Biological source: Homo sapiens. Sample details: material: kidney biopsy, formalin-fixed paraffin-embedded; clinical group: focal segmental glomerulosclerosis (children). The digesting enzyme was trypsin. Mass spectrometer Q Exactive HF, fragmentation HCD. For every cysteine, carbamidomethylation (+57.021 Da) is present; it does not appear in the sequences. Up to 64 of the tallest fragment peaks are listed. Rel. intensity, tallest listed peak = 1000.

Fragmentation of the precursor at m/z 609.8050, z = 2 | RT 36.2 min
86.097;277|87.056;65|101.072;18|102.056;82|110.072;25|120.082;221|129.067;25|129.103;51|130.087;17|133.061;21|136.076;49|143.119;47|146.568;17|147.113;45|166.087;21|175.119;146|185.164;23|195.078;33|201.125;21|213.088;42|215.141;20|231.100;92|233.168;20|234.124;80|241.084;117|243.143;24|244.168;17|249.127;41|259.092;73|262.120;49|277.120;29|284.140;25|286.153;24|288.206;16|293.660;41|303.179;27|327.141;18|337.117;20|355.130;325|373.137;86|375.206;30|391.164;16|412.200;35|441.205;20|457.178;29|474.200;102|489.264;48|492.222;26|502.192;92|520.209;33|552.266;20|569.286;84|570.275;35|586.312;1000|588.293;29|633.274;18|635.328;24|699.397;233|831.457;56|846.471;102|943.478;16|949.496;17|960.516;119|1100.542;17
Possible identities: {"EENFLPWQR": "99%"}
Modifications: none; Elemental formula: C56H79N15O16; Calculated monoisotopic mass: 1217.5829 Da; Intensity explained: 77%; Cleavages seen: 7 of 8; Protein match: Glutamyl aminopeptidase (ENPEP, Q07075); Residues: 686-694; Species: Homo sapiens; Order taken from the database: none
Fragment assignments:
ion	m/z
y1	175.119
y2	303.179
y3	489.264
y4	586.312
y4^2	293.660
y5	699.397
y6	846.471
y7	960.516
b2	259.092
b3	373.137
b4	520.209
y2-NH3	286.153
y4-NH3	569.286
y7-NH3	943.478
b2-H2O	241.084
b3-H2O	355.130
b4-H2O	502.192
a1	102.056
a2	231.100
NF-CO internal	234.124
NF internal	262.120
PW internal	284.140
NFL internal	375.206
ENF internal	391.164
PWQ internal	412.200
immonium L/I	86.097
immonium N	87.056
immonium Q	101.072
immonium F	120.082